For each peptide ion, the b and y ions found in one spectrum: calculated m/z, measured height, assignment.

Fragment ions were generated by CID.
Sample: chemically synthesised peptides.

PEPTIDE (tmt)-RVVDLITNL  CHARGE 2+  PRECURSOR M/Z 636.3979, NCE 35
246.145/2.00 <y2>
347.193/4.00 <y3>
350.221/25.00 <b4 2+>
386.271/1.00 <b1>
406.763/9.00 <b5 2+>
463.305/17.00 <b6 2+>
513.829/12.00 <b7 2+>
570.851/100.00 <b8 2+>
573.361/4.00 <y5>
584.408/3.00 <b3>
699.435/21.00 <b4>
812.519/8.00 <b5>
925.603/20.00 <b6>
1026.651/7.00 <b7>
1140.694/1.00 <b8>

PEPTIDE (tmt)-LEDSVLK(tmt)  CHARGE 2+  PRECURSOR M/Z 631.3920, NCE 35
343.254/12.00 <b1>
376.276/31.01 <y1>
395.747/1.00 <y5 2+>
460.269/2.00 <y6 2+>
472.297/18.99 <b2>
489.360/27.00 <y2>
587.324/100.00 <b3>
588.428/36.01 <y3>
674.356/22.00 <b4>
675.460/93.99 <y4>
773.424/20.00 <b5>
790.487/28.00 <y5>
886.508/16.00 <b6>
919.530/22.00 <y6>

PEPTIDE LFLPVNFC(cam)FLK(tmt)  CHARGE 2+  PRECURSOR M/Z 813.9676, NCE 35
261.160/2.00 <b2>
374.244/5.00 <b3>
376.276/12.00 <y1>
471.297/1.00 <b4>
472.267/1.00 <y5 2+>
489.360/6.00 <y2>
529.289/1.00 <y6 2+>
570.365/13.00 <b5>
627.349/100.00 <y8 2+>
636.428/6.00 <y3>
683.891/17.00 <y9 2+>
684.408/81.01 <b6>
796.459/11.00 <y4>
831.476/1.00 <b7>
943.527/5.00 <y5>
1057.570/4.00 <y6>
1156.639/1.00 <y7>
1253.691/10.00 <y8>

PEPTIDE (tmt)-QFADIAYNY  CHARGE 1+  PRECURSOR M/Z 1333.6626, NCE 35
505.297/9.00 <b2>
576.334/11.00 <b3>
691.361/100.00 <b4>
804.445/58.01 <b5>
875.482/75.98 <b6>
1038.546/58.01 <b7>
1152.589/54.00 <b8>

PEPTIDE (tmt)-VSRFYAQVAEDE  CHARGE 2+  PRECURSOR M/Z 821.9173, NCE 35
329.239/3.57 <b1>
463.167/3.57 <y4>
541.303/32.15 <b7 2+>
572.372/3.57 <b3>
590.837/21.42 <b8 2+>
626.356/25.00 <b9 2+>
657.802/21.42 <y11 2+>
690.877/42.85 <b10 2+>
719.440/7.14 <b4>
748.391/100.00 <b11 2+>
761.331/3.57 <y7>
882.503/7.14 <b5>
953.541/7.14 <b6>
1081.599/10.71 <b7>
1180.668/10.71 <b8>

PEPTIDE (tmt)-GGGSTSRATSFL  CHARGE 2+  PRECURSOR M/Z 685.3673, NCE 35
279.170/10.00 <y2>
287.192/9.00 <b1>
344.213/7.00 <b2>
391.214/3.00 <y7 2+>
401.235/8.00 <b3>
416.727/45.00 <b7 2+>
441.738/1.00 <y8 2+>
452.246/11.00 <b8 2+>
467.250/2.00 <y4>
485.254/17.00 <y9 2+>
488.267/28.00 <b4>
502.770/16.00 <b9 2+>
538.287/3.00 <y5>
546.286/35.01 <b10 2+>
589.314/26.00 <b5>
619.820/100.00 <b11 2+>
676.346/98.00 <b6>
694.388/5.00 <y6>
781.420/11.00 <y7>
832.447/3.00 <b7>
882.468/9.00 <y8>
903.485/1.00 <b8>
969.500/11.00 <y9>
1004.532/3.00 <b9>
1026.521/9.00 <y10>
1083.543/14.00 <y11>
1091.564/4.00 <b10>
1238.633/2.00 <b11>

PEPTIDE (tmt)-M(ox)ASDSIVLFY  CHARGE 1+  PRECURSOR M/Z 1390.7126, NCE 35
535.275/1.00 <b3>
650.302/18.01 <b4>
737.334/10.00 <b5>
850.418/31.01 <b6>
949.486/66.99 <b7>
1062.570/96.00 <b8>
1209.639/100.00 <b9>